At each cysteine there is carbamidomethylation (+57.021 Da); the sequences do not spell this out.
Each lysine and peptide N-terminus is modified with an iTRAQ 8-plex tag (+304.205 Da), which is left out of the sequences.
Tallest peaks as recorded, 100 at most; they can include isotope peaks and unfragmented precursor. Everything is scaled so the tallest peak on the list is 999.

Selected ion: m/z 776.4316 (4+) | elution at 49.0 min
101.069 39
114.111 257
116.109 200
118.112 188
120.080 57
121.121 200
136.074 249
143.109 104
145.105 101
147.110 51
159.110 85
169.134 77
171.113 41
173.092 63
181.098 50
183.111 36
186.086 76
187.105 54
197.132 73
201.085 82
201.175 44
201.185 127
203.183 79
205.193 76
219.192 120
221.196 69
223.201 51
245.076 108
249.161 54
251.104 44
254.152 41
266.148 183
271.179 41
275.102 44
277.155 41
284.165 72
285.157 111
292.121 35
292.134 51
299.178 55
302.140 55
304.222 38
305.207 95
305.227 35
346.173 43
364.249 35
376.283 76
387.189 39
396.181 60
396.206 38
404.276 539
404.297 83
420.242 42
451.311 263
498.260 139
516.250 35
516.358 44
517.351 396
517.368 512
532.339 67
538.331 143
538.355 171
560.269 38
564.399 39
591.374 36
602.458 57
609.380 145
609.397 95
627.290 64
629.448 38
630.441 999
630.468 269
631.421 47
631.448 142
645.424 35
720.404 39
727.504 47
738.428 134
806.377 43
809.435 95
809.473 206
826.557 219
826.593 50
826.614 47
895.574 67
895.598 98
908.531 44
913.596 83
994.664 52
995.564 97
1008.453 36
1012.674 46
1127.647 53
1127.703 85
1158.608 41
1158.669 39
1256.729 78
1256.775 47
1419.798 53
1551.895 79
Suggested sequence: VILPVSVDEYQVGQLYSVAEASK
Probability: 0.99
Competing matches: none found
Elemental formula: C127[13C]14H228N32[15N]2O43; Theoretical neutral mass: 3101.7110 Da; Error: -4.4 ppm; Explained intensity: 59%; Backbone bonds with an ion: 18 of 22; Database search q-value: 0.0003; Source protein: Phosphatidylinositol transfer protein alpha isoform (PITPNA, A0ABI8ALP5); Organism: Felis catus; Order not shown by the fragments: Q11-L15
Ions assigned: 101.069 [Imm-Q] | 114.111 [tag reporter] | 116.109 [tag reporter] | 118.112 [tag reporter] | 121.121 [tag reporter] | 136.074 [Imm-Y] | 159.110 [int. VS-CO] | 171.113 [int. VA] | 173.092 [int. AE-CO] | 186.086 [int. GQ] | 187.105 [int. VS] | 201.085 [int. AE] | 245.076 [int. DE] | 251.104 [int. YS] | 277.155 [int. LY] | 285.157 [int. QVG] | 376.283 [a1] | 404.276 [b1] | 451.311 [y1] | 517.368 [b2] | 538.355 [y2] | 591.374 [y3-H2O] | 602.458 [a3] | 609.380 [y3] | 630.441 [b3] | 631.448 [b3 isotope] | 720.404 [y4-H2O] | 727.504 [b4] | 738.428 [y4] | 809.473 [y5] | 826.557 [b5] | 895.598 [b6-H2O] | 908.531 [y6] | 913.596 [b6] | 994.664 [b7-H2O] | 995.564 [y7] | 1012.674 [b7] | 1127.703 [b8] | 1158.608 [y8] | 1256.729 [b9] | 1419.798 [b10]

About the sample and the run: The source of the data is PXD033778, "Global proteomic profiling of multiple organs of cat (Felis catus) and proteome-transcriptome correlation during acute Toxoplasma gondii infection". Species of origin: Felis catus. Sample details: time: 7 days post-infection. The protein sample was treated with trypsin for digestion. The measurements were made on TripleTOF 5600.